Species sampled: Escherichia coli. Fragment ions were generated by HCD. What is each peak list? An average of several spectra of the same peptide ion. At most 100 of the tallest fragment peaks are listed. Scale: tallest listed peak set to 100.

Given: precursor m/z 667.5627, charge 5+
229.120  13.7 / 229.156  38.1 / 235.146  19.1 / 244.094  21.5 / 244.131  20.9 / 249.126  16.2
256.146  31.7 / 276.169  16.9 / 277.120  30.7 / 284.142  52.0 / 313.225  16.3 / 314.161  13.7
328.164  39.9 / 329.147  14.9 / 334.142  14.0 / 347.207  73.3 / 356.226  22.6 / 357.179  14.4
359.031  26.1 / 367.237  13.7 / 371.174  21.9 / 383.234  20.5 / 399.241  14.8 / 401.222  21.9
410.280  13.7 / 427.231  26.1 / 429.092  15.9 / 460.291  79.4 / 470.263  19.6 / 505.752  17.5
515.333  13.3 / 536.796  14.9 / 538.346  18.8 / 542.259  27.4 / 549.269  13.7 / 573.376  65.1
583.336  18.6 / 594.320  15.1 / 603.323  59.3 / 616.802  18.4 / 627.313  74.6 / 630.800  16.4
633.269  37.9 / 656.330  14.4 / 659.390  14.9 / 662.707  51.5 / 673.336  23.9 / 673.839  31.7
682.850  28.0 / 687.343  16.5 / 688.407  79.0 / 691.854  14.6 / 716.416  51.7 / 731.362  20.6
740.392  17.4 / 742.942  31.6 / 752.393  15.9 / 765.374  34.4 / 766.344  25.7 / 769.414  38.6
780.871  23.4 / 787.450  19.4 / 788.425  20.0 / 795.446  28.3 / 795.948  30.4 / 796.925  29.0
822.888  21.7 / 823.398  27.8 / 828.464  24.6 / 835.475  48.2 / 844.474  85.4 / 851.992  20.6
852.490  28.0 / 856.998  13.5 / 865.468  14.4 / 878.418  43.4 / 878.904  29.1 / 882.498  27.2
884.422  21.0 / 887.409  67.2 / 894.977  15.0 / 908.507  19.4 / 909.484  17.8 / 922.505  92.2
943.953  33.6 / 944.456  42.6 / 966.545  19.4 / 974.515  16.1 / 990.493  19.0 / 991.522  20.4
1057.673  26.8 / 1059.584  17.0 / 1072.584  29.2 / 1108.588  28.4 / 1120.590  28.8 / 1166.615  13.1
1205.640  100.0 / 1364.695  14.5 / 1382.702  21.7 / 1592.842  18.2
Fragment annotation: 276.169 [y2+] | 347.207 [y3+] | 460.291 [y4+] | 573.376 [y5+] | 688.407 [y6+] | 835.475 [y7+] | 922.505 [y8+] | 1108.588 [y9+] | 1205.640 [y10+] | 603.323 [y10++] | 328.164 [b3+] | 427.231 [b4+] | 542.259 [b5+] | 1382.702 [b13+] | 691.854 [b13++] | 1592.842 [b15+] | 796.925 [b15++] | 894.977 [b17++] | 594.320 [y10-H2O++] | 1364.695 [b13-H2O+] | 682.850 [b13-H2O++] | 399.241 [a4+] | 313.225 [internal AKL] | 329.147 [internal NVD] | 367.237 [internal PVLG] | 371.174 [internal PWS] | 410.280 [internal PAKL] | 538.346 [internal PAKLQ] | 633.269 [internal PWSFD]
Candidate: VNNVDPAKLQESSPLPVLGAVPWSFDLIATR
Est. probability: 0.99
Molecular formula: C152H241N39O45 | Theoretical neutral mass: 3332.7769 Da | Explained intensity: 36% | From protein: Phosphate acetyltransferase (pta, P0A9M8) | Location: 201-231 | Organism: Escherichia coli